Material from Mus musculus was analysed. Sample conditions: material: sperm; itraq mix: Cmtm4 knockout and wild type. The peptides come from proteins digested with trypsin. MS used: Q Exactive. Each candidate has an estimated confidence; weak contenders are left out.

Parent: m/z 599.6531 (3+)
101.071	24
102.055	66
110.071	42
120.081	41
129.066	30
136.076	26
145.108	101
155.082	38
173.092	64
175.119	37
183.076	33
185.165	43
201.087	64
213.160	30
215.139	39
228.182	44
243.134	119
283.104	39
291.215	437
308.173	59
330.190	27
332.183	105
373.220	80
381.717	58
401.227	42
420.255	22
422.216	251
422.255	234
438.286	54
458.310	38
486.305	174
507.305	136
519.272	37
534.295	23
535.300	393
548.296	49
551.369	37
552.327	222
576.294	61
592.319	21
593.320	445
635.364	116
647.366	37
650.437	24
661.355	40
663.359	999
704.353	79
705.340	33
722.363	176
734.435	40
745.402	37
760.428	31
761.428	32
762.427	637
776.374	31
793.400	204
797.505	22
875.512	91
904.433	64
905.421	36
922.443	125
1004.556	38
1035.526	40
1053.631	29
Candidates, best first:
1. [+144.1021]-YNLQVLEAEGNMK[+144.1021] [very strong, 99%]
Error: -0.4 ppm
Explained intensity: 78%
Backbone bonds with an ion: 11 of 12
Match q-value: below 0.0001
Protein match: FAD synthase (Flad1, Q8R123)
Residues: 361-373
Precursor neutral mass: 1795.937 Da
Order taken from the database: G10-N11
Annotated peaks:
101.071	24 "imm. Q"
102.055	66 "imm. E"
110.071	42 "?"
120.081	41 "?"
129.066	30 "?"
136.076	26 "imm. Y"
145.108	101 "tag ion"
155.082	38 "?"
173.092	64 "int EA-CO"
175.119	37 "?"
183.076	33 "int EA-H2O"
185.165	43 "int VL-CO"
201.087	64 "int EA"
213.160	30 "int VL"
215.139	39 "int LE-CO"
228.182	44 "?"
243.134	119 "int LE"
283.104	39 "?"
291.215	437 "y1"
308.173	59 "b1"
330.190	27 "?"
332.183	105 "?"
373.220	80 "?"
381.717	58 "?"
401.227	42 "?"
420.255	22 "?"
422.216	251 "b2"
422.255	234 "y2"
438.286	54 "?"
458.310	38 "?"
486.305	174 "?"
507.305	136 "a3"
519.272	37 "y3-NH3"
534.295	23 "?"
535.300	393 "b3"
548.296	49 "?"
551.369	37 "?"
552.327	222 "?"
576.294	61 "y4-NH3"
592.319	21 "?"
593.320	445 "y4"
635.364	116 "a4"
647.366	37 "?"
650.437	24 "?"
661.355	40 "?"
663.359	999 "b4"
704.353	79 "y5-H2O"
705.340	33 "y5-NH3"
722.363	176 "y5"
734.435	40 "a5"
745.402	37 "?"
760.428	31 "?"
761.428	32 "?"
762.427	637 "b5"
776.374	31 "y6-NH3"
793.400	204 "y6"
797.505	22 "?"
875.512	91 "b6"
904.433	64 "y7-H2O"
905.421	36 "y7-NH3"
922.443	125 "y7"
1004.556	38 "b7"
1035.526	40 "y8"
1053.631	29 "?"